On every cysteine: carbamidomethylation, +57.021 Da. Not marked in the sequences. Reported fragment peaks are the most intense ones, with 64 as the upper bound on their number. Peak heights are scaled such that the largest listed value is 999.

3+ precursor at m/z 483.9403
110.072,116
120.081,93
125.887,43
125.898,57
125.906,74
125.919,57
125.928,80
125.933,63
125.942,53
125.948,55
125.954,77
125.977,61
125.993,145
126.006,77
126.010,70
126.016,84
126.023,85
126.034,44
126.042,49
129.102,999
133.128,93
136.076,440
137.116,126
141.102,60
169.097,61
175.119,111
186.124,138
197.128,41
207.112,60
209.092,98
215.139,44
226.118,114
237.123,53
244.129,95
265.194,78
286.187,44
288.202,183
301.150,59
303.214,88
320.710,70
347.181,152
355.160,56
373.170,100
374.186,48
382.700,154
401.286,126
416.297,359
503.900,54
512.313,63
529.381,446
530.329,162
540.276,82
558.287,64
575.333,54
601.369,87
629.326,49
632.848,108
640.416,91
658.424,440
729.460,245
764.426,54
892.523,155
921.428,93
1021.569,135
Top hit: GKDKEYAEIIRK 99%
PTMs: none
Elemental formula: C64H108N18O20
Calculated mass: 1448.7987 Da
Precursor error: +0.2 ppm
From protein: Ubiquitin-conjugating enzyme E2 R2 (UBE2R2, Q712K3)
Position in protein: 156-167
Measured neutral mass: 1448.799 Da
Residues the ladder does not order: G1-K2, R11-K12
Fragment annotation:
| m/z | ion |
|---|---|
| 129.102 | y1-H2O |
| 529.381 | y4 |
| 658.424 | y5 |
| 136.076 | imm. Y |
| 416.297 | y3 |
| 729.460 | y6 |
| 892.523 | y7 |
| 186.124 | b2 |
| 1021.569 | y8 |
| 632.848 | y10^2 |
| 373.170 | internal DKE |
| 244.129 | internal KD |
| 921.428 | b8 |
| 640.416 | y5-H2O |
| 303.214 | y2 |
| 540.276 | b5-H2O |
| 265.194 | y4^2 |
| 320.710 | y5-H2O^2 |
| 558.287 | b5 |
| 169.097 | b2-NH3 |
| 301.150 | b3 |
| 355.160 | internal DKE-H2O |
| 575.333 | y9^2 |
| 286.187 | y2-NH3 |

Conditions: The sample was taken from Homo sapiens. Sample details: strain: DG75; material: Burkitt lymphoma cells; extract: phosphotyrosine enrichment; method: Q Exactive LC-MS/MS. The proteins were cleaved with trypsin. The spectra were recorded with HCD fragmentation.